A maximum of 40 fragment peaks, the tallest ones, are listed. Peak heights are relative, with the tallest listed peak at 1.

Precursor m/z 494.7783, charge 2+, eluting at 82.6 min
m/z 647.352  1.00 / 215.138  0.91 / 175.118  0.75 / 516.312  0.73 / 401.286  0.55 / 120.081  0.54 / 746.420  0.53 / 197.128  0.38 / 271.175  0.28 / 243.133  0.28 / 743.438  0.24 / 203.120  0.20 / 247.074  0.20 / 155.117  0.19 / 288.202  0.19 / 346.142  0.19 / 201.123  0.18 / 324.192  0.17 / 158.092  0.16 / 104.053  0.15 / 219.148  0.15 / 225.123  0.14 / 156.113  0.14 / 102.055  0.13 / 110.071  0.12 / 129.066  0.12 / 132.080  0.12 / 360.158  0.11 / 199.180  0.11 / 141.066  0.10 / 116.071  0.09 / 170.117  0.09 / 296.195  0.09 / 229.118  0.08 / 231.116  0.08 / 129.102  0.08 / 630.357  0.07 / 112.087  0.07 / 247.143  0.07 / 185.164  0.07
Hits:
1. ELVMDILR - 0.99
Modified residues: none; Error: -0.3 ppm; Backbone bonds with an ion: 6 of 7; Species: Brugia malayi; Measured neutral mass: 987.542 Da; Order not shown by the fragments: E1-L2
Annotation: [(102.06, "a1"), (104.05, "immonium M"), (112.09, "immonium R-NH3"), (158.09, "y1-NH3"), (175.12, "y1"), (201.12, "DI-CO internal"), (203.12, "VM-CO internal"), (215.14, "a2"), (225.12, "b2-H2O"), (229.12, "DI internal"), (231.12, "VM internal"), (243.13, "b2"), (247.07, "MD internal"), (271.18, "y2-NH3"), (288.20, "y2"), (324.19, "b3-H2O"), (346.14, "VMD internal"), (360.16, "MDI internal"), (401.29, "y3"), (516.31, "y4"), (647.35, "y5"), (746.42, "y6")]

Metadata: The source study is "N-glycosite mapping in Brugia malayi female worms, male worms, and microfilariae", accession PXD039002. The sample material stems from Brugia malayi. Experimental condition: material: microfilariae; time: microfilariae; treatment: PNGase F deglycosylation in 18O water; extract: total tryptic peptides (no enrichment). Proteins were cut into peptides with trypsin. Instrument used: Q Exactive. Fragmentation used: HCD.